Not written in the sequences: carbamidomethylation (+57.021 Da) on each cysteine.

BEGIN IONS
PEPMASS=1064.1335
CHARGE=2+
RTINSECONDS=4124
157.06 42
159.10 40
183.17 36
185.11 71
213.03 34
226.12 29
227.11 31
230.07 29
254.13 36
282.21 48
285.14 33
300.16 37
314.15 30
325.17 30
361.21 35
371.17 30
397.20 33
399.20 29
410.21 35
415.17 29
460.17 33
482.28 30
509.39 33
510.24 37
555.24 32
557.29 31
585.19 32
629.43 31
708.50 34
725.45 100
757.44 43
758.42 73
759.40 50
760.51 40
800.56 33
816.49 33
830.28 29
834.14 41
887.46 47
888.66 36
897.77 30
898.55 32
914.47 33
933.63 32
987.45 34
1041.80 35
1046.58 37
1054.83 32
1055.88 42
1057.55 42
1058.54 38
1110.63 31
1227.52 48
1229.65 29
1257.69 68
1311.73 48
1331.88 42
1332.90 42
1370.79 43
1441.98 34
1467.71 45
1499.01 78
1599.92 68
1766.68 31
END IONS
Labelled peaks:
- y2, 254.13
- y3, 325.17
- y5, 509.39
- y8, 816.49
- y10, 1110.63
- y11, 1257.69
- y12, 1370.79
- y13, 1441.98
- y14, 1499.01
- y15, 1599.92
- y15 2+, 800.56
- b2, 185.11
- b3, 314.15
- b4, 415.17
- b8, 757.44
- b12, 1311.73
- b4-H2O, 397.20
- b5-H2O, 510.24
- a2, 157.06
- b6 or y11 2+, 629.43
- parent-H2O 2+, 1054.83
Possible peptides:
1) ALETLTGALFQR(+10)PPLIAAVK(+8) 0.99
Modified residues: a heavy SILAC label on R12 and a heavy SILAC label on K20
Molecular formula: C86[13C]12H165N19[15N]6O26
Theoretical neutral mass: 2126.2582 Da
Mass error: -2.7 ppm
Matched intensity: 35%
Bonds covered: 13 of 19
From protein: H/ACA ribonucleoprotein complex subunit DKC1 (DKC1, O60832)
Protein positions: 172-191
Species: Homo sapiens
Precursor neutral mass: 2126.252 Da
Order taken from the database: A1-L2, Q11-R12, P13-L15, I16-A17, V19-K20

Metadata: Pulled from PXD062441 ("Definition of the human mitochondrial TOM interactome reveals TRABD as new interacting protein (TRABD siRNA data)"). Sample species: Homo sapiens. The sample: strain: HEK293 Flp-In T-REx; material: whole cell lysate; medium: SILAC DMEM high glucose with 10% dialyzed FBS; time: 72 h after siRNA transfection; silac mix: TRABD siRNA versus non-targeting siRNA. The protease used was trypsin. Acquired on Orbitrap Ascend with HCD. Fragments were measured at unit resolution, so match them within 0.5 m/z.